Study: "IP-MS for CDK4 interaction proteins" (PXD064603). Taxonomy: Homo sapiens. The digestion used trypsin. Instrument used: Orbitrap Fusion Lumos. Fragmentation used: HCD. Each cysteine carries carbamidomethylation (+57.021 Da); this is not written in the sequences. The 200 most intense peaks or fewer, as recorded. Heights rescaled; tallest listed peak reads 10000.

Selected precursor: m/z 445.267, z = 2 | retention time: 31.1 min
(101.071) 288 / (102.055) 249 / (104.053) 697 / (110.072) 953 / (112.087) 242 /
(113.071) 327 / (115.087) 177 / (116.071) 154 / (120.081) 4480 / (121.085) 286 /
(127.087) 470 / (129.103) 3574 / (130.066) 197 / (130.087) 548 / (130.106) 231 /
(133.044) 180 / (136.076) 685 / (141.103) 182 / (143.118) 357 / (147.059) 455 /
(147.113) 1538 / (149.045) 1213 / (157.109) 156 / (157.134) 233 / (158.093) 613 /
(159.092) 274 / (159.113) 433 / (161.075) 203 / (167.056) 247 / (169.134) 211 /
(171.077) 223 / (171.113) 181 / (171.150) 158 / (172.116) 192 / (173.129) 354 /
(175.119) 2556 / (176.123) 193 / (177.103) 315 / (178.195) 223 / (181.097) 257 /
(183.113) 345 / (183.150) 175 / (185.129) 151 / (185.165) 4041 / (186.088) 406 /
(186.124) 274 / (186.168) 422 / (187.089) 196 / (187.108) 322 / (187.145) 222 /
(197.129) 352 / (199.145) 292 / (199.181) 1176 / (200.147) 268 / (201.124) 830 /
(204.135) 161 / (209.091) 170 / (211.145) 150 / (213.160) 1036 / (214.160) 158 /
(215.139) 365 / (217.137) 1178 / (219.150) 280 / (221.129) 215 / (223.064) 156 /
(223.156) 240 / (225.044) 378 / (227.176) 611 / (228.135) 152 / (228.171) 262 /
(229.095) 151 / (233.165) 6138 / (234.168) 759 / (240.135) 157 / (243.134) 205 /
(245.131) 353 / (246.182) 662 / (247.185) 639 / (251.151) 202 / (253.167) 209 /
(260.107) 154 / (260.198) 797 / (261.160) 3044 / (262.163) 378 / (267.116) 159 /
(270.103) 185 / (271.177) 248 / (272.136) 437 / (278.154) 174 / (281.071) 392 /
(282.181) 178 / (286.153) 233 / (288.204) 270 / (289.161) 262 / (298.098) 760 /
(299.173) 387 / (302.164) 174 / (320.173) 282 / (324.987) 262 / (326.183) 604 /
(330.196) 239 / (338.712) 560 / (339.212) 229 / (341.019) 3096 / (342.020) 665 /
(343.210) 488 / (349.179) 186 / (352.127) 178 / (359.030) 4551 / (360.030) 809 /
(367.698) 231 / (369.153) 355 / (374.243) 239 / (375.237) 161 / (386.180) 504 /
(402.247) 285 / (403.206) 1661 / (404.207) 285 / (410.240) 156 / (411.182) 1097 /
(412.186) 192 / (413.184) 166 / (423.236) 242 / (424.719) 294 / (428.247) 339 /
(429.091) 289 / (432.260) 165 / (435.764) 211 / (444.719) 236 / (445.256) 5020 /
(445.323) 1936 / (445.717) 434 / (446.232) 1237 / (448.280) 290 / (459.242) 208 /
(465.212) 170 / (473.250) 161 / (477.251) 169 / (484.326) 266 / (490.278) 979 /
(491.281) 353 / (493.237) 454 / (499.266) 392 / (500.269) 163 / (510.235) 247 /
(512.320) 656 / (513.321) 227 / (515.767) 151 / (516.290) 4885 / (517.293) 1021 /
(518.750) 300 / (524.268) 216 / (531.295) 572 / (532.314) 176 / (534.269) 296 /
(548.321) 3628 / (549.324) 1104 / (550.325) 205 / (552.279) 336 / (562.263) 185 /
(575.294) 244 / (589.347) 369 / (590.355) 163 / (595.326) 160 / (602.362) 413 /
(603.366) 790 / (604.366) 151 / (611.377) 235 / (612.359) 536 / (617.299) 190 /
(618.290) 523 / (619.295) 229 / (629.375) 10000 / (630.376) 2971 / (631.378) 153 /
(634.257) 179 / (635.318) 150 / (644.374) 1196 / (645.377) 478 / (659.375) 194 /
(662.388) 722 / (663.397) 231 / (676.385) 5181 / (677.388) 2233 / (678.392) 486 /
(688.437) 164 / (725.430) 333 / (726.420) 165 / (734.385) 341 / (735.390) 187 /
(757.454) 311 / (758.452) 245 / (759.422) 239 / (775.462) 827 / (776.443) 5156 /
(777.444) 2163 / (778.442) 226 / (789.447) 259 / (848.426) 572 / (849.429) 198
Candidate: LFIGGLNR 99%
Backbone bonds with an ion: 6 of 7
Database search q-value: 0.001
Precursor neutral mass: 888.519 Da
Order not fixed by the main ion series: none
Fragment matches: 629.38 -> y6, 233.17 -> a2, 776.44 -> y7, 516.29 -> y5, 120.08 -> immonium F, 261.16 -> b2, 630.38 -> y6 isotope, 175.12 -> y1, 777.44 -> y7 isotope, 517.29 -> y5 isotope, 234.17 -> a2 isotope, 158.09 -> y1-NH3, 272.14 -> y2-NH3, 499.27 -> y5-NH3, 262.16 -> b2 isotope, 121.09 -> immonium F isotope, 402.25 -> y3, 289.16 -> y2, 112.09 -> immonium R-NH3, 759.42 -> y7-NH3, 374.24 -> b3, 778.44 -> y7 2nd isotope, 176.12 -> y1 isotope, 500.27 -> y5-NH3 isotope, 157.11 -> y1-H2O, 631.38 -> y6 2nd isotope, 228.14 -> int(IGG)